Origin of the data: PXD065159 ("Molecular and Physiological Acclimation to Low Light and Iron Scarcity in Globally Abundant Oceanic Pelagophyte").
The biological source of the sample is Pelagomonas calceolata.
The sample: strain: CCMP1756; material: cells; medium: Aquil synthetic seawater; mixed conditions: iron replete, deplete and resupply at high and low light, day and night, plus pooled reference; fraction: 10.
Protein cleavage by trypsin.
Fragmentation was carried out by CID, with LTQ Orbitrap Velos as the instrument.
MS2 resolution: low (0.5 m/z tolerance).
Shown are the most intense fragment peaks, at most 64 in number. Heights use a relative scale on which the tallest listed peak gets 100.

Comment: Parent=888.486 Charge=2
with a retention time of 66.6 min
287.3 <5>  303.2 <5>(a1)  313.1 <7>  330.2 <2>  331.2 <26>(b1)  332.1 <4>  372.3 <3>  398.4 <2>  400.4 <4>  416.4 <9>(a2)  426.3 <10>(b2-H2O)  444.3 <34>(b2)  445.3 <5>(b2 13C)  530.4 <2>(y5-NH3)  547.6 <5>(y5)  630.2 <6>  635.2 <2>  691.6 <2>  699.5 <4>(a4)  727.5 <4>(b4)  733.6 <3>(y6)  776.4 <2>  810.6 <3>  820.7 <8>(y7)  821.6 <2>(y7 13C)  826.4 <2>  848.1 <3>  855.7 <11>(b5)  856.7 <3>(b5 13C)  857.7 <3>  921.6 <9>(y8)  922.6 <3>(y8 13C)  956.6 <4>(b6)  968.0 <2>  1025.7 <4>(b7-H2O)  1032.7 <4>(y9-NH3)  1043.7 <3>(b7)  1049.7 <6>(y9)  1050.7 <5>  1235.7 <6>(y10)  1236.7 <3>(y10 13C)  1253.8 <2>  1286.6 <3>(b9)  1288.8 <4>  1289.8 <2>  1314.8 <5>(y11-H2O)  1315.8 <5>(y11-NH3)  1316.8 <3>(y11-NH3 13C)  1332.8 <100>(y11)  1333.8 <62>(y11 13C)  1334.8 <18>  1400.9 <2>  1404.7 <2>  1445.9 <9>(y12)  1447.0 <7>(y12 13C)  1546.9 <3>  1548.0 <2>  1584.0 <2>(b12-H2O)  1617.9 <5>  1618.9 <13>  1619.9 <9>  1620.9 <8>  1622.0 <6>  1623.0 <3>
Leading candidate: (tmt)-TIPWQTSWGLTTR
Confidence: secure, 99%
Mods: a TMT 6/10/11-plex tag on the N-terminus
Chemical formula: C79[13C]4H127N20[15N]O22
Bonds covered: 9 of 12
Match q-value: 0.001